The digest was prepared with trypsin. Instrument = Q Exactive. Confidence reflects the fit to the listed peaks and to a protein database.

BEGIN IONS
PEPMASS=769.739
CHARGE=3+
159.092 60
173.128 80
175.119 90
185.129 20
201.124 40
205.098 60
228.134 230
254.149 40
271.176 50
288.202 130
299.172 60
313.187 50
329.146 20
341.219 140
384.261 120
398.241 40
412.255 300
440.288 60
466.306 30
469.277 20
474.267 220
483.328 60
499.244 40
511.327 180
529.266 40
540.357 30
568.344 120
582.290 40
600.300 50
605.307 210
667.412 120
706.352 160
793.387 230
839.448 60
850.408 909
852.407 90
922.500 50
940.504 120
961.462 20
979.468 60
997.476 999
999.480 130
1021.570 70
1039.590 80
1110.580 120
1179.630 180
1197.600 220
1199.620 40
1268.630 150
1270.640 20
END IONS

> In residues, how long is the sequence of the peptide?
24 residues.

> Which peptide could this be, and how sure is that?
{"AGVLAVGVGDTVASIFGSTMGEIR": 0.99}

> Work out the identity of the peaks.
173.128: internal TV-CO
175.119: y1
185.129: internal LA
201.124: internal TV
205.098: internal FG
228.134: b3
271.176: y2-NH3
288.202: y2
313.187: internal VGVG
329.146: internal GVGD
341.219: b4
384.261: a5
412.255: b5
474.267: y4
483.328: a6
499.244: y9++
511.327: b6
568.344: b7
605.307: y5
667.412: b8
706.352: y6
793.387: y7
850.408: y8
922.500: b11-H2O
940.504: b11
979.468: y9-H2O
997.476: y9
1021.570: b12-H2O
1039.590: b12
1179.630: b14-H2O
1197.600: y11
1268.630: y12